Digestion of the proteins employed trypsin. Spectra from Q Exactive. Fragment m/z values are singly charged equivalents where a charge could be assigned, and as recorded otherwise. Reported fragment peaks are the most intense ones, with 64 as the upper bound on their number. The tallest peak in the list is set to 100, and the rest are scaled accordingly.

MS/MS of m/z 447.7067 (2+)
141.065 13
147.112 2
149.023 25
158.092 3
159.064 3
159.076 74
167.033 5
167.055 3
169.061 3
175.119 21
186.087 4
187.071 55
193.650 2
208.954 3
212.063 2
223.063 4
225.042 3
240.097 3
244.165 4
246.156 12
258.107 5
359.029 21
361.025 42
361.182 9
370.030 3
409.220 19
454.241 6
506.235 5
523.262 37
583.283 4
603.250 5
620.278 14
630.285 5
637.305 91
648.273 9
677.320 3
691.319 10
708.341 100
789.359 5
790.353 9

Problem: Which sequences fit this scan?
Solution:
1. DAANNYAR (prob. 0.99)

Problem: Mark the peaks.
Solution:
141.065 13 ?
147.112 2 ?
149.023 25 ?
158.092 3 y1-NH3
159.064 3 ?
159.076 74 a2
167.033 5 ?
167.055 3 ?
169.061 3 b2-H2O
175.119 21 y1
186.087 4 int(AN)
187.071 55 b2
193.650 2 ?
208.954 3 ?
212.063 2 ?
223.063 4 ?
225.042 3 ?
240.097 3 b3-H2O
244.165 4 ?
246.156 12 y2
258.107 5 b3
359.029 21 ?
361.025 42 ?
361.182 9 ?
370.030 3 ?
409.220 19 y3
454.241 6 ?
506.235 5 y4-NH3
523.262 37 y4
583.283 4 ?
603.250 5 ?
620.278 14 y5-NH3
630.285 5 ?
637.305 91 y5
648.273 9 ?
677.320 3 ?
691.319 10 y6-NH3
708.341 100 y6
789.359 5 ?
790.353 9 ?

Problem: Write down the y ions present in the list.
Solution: y1, y2, y3, y4, y5 and y6.

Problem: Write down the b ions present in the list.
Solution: b2 and b3.